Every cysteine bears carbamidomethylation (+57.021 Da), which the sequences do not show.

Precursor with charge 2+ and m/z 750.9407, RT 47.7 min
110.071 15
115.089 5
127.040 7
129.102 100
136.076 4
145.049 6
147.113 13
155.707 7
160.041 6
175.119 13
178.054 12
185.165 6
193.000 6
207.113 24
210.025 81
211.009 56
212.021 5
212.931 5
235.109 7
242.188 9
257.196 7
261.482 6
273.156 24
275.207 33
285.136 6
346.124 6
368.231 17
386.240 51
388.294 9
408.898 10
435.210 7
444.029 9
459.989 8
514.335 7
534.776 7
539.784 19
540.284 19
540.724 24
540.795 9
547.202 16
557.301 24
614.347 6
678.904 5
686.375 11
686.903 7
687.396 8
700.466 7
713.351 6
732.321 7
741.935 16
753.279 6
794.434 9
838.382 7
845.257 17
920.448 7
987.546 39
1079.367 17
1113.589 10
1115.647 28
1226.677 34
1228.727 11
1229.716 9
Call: SGKLKGDDLQAIKK (very strong)
Modifications: none
Elemental formula: C65H117N19O21
Calculated mass: 1499.8671 Da
Precursor error: -0.2 ppm
Stretches of unproven order: S1-K3, G6-D8, L9-A11
Annotated peaks:
129.10	y1-H2O+
386.24	b4+
987.55	y9+
1226.68	b12+
275.21	y2+
1115.65	y10+
273.16	b3+
557.30	b11++
368.23	b4-H2O+
741.94	precursor-H2O++
147.11	y1+
1228.73	y11+
1113.59	b11+
388.29	y3+
257.20	y2-H2O+
700.47	y6+
514.34	b5+

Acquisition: Species listed for the study: Homo sapiens and Mus musculus. enzyme=trypsin. For these measurements the instrument was Q Exactive.